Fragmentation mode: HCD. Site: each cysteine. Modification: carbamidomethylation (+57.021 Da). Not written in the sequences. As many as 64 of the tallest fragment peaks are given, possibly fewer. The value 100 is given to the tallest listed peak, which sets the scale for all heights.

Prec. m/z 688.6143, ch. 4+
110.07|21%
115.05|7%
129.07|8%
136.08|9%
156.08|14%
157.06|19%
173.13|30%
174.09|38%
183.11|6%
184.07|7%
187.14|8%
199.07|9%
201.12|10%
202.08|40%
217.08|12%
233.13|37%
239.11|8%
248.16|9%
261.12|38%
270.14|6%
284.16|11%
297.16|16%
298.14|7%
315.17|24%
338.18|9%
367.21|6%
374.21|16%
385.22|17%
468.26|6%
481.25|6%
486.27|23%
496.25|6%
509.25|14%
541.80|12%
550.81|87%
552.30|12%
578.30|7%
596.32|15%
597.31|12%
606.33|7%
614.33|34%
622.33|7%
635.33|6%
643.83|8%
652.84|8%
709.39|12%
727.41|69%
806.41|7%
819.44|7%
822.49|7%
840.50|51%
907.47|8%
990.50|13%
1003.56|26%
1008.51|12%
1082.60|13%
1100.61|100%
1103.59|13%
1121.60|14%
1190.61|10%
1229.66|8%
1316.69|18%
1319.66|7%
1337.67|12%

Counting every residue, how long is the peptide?
A total of 25 residues.

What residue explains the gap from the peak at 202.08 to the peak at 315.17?
The separation is 113.09, consistent with leucine or isoleucine (L/I) at residue mass 113.08.

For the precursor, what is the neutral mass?
2750.428 Da = 4 × (m/z − 1.00728).

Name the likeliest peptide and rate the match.
  NSLGNSLHPTVTTISEPYIIQTHTK (secure)

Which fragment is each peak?
immonium H (110.07) | immonium Y (136.08) | SL-28 internal (173.13) | a2 (174.09) | SL-18 internal (183.11) | b2-18 (184.07) | SE-18 internal (199.07) | SL internal (201.12) | b2 (202.08) | SE internal (217.08) | PY-28 internal (233.13) | TH internal (239.11) | y2 (248.16) | PY internal (261.12) | b3-18 (297.16) | b3-17 (298.14) | b3 (315.17) | SLH internal (338.18) | y3-18 (367.21) | PYI internal (374.21) | y3 (385.22) | y4 (486.27) | y9-18(2+) (541.80) | y9(2+) (550.81) | y5-18 (596.32) | y5-17 (597.31) | y10-18(2+) (606.33) | y5 (614.33) | b13-18(2+) (652.84) | y6 (727.41) | y7-18 (822.49) | y7 (840.50) | y8 (1003.56) | y9-18 (1082.60) | y9 (1100.61) | y10 (1229.66) | y11 (1316.69)

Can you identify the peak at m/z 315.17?
For m/z 315.17, the assignment is b3: the first 3 residues (NSL), charge 1+.

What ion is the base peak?
At m/z 1100.61: y9, corresponding to the last 9 residues (PYIIQTHTK), charge 1+.

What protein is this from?
Leucine-rich repeat-containing protein 4 (LRRC4, Q9HBW1), residues 621 to 645.

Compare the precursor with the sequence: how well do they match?
Theory gives m/z 688.6133; the error is then +1.5 ppm.